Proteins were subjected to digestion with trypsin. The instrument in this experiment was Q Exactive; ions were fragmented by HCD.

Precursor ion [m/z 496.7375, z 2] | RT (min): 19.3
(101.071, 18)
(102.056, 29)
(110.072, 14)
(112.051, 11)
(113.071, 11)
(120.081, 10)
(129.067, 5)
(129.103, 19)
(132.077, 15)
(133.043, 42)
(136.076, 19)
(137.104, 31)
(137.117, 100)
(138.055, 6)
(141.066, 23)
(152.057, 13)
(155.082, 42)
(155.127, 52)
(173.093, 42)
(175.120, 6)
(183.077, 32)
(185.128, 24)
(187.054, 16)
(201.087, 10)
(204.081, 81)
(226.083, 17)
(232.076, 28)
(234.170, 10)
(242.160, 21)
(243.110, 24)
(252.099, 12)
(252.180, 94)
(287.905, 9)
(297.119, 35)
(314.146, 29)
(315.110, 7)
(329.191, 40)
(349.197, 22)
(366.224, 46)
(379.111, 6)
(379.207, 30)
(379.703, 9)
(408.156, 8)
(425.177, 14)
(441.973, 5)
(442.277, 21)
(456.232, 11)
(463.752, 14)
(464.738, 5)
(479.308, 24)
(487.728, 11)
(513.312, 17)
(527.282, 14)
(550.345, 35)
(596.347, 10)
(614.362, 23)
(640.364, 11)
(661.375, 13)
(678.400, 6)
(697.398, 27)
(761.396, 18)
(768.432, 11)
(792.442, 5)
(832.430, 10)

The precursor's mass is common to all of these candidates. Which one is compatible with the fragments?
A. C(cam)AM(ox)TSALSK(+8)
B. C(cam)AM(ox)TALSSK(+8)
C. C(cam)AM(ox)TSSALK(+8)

B

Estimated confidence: high
Fragment annotation:
m/z 133.043: a1
m/z 137.117: y1-H2O
m/z 155.127: y1
m/z 204.081: a2
m/z 232.076: b2
m/z 242.160: y2
m/z 315.110: b3-CH4SO
m/z 329.191: y3
m/z 379.111: b3
m/z 442.277: y4
m/z 464.738: precursor-CH4SO²⁺
m/z 487.728: precursor-H2O²⁺
m/z 513.312: y5
m/z 596.347: y6-H2O
m/z 614.362: y6
m/z 697.398: y7-CH4SO
m/z 761.396: y7
m/z 768.432: y8-CH4SO
m/z 832.430: y8